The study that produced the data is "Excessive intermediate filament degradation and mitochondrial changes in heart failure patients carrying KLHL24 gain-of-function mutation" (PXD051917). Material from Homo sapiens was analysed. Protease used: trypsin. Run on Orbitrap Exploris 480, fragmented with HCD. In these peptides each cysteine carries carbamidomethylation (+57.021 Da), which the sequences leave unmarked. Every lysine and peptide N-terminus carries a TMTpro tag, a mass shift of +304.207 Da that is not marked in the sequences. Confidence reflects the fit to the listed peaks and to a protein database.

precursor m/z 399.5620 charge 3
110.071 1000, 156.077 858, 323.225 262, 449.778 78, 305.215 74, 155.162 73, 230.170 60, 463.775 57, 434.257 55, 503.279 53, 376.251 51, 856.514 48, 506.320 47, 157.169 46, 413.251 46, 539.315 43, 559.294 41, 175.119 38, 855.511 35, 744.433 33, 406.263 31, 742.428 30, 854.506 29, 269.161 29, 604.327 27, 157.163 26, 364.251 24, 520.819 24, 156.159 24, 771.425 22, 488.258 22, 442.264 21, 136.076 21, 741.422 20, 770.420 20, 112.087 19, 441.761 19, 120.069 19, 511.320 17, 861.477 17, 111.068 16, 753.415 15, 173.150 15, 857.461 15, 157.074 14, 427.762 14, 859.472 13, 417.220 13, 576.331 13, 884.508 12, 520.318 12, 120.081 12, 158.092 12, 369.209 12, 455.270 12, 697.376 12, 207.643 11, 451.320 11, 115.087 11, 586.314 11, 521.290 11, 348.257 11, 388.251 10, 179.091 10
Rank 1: AYVAANQR [probable, 90%]
PTMs: only the fixed ones
Mass error: +0.6 ppm
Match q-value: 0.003
Organism: Homo sapiens
Order taken from the database: N6-Q7
Explained peaks: y1 = 175.119, y3 = 417.220, y4 = 488.258, y5 = 559.294, b1 = 376.251, b2 = 539.315, y1-NH3 = 158.092, a1 = 348.257, a2 = 511.320, immonium R-NH3 = 112.087, immonium Y = 136.076, tag ion = 305.215